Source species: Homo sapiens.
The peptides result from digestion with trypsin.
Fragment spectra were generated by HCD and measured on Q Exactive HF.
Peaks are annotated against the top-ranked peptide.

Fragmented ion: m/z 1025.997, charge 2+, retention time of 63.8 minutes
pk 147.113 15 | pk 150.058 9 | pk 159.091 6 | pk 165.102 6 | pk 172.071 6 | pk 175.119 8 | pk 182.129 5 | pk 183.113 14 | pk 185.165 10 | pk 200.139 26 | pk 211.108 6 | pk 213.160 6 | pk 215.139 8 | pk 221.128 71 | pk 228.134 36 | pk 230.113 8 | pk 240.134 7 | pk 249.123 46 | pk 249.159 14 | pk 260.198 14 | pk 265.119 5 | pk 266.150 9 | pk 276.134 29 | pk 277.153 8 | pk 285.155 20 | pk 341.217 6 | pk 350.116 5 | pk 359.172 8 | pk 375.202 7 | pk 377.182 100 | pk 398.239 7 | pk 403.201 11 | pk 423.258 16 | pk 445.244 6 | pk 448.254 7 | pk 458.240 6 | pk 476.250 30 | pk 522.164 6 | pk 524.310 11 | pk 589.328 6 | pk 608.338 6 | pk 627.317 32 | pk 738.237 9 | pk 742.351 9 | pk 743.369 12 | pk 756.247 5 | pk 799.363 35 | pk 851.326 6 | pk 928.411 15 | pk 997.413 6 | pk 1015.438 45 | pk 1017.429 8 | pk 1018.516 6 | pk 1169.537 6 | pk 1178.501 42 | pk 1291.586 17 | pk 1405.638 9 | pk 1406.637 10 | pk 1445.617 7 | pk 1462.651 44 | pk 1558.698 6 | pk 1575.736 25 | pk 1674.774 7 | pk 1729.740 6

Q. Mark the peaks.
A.
147.113  y1 +K
260.198  y2 +L
423.258  y3 +Y
524.310  y4 +T
627.317  y5 +C
742.351  y6 +D
799.363  y7 +G
928.411  y8 +E
1015.438  y9 +S
1178.501  y10 +Y
1291.586  y11 +L
1405.638  y12 +N
1462.651  y13 +G
1575.736  y14 +L
249.123  b2 +TF
377.182  b3 +Q
476.250  b4 +V
589.328  b5 +L
1445.617  y13-NH3
1558.698  y14-NH3
359.172  b3-H2O
458.240  b4-H2O
743.369  b7-NH3
221.128  a2
448.254  a4
172.071  int(GN)
185.165  int(VL-CO)
200.139  int(QV-CO)
213.160  int(VL)
228.134  int(QV)
249.159  int(LY-CO)
265.119  int(TY)
276.134  int(FQ)
277.153  int(LY)
285.155  int(LGN)
341.217  int(QVL)
375.202  int(FQV)
398.239  int(QVLG)
1406.637  y12 isotope

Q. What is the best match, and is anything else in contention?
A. TFQVLGNLYSEGDCTYLK (prob. 99%)